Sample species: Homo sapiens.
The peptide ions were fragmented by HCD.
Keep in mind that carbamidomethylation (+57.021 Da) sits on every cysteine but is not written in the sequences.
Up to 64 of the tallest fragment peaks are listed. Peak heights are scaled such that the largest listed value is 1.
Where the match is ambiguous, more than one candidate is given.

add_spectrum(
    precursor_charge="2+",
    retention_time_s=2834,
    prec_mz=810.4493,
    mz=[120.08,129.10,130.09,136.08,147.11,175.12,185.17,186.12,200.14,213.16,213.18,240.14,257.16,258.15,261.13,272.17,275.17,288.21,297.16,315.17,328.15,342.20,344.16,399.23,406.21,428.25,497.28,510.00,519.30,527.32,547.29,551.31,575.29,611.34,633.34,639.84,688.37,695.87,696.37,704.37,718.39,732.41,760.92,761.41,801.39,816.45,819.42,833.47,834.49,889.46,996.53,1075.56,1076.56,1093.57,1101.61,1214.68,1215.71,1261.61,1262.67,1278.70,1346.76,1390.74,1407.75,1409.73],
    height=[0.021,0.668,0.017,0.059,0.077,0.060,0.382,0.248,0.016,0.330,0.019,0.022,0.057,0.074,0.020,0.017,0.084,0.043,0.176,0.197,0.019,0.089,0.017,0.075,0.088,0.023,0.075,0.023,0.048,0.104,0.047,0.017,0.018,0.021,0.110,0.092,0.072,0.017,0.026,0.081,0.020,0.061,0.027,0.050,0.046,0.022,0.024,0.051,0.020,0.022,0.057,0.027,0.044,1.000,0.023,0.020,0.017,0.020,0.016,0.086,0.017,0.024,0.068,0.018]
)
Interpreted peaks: 147.11 (y1+ +K) | 275.17 (y2+ +Q) | 406.21 (y3+ +M) | 519.30 (y4+ +L) | 633.34 (y5+ +N) | 732.41 (y6+ +V) | 833.47 (y7+ +T) | 996.53 (y8+ +Y) | 1093.57 (y9+ +P) | 547.29 (y9++) | 611.34 (y10++ +K) | 1278.70 (y11+ +G) | 639.84 (y11++) | 1407.75 (y12+ +E) | 704.37 (y12++) | 760.92 (y13++ +I) | 213.16 (b2+ +VI) | 342.20 (b3+ +E) | 399.23 (b4+ +G) | 527.32 (b5+ +K) | 1101.61 (b10+) | 551.31 (b10++) | 1214.68 (b11+ +L) | 129.10 (y1-H2O+) | 130.09 (y1-NH3+) | 257.16 (y2-H2O+) | 258.15 (y2-NH3+) | 1075.56 (y9-H2O+) | 1076.56 (y9-NH3+) | 695.87 (y12-NH3++) | 185.17 (a2+) | 186.12 (int(GK)) | 261.13 (int(PY)) | 297.16 (int(EGK-H2O)) | 315.17 (int(EGK)) | 428.25 (int(IEGK)) | 688.37 (int(PYTVNL)) | 136.08 (imm(Y)) | 696.37 (y12-NH3++ isotope)
ID: VIEGKPYTVNLMQK, 99%
Chemical formula: C73H122N18O21S; Error: +5.4 ppm; Bonds covered: 13 of 13; Protein: Disintegrin and metalloproteinase domain-containing protein 2 (ADAM2, Q99965); Residues: 50-63; Taxon: Homo sapiens; Residues the ladder does not order: none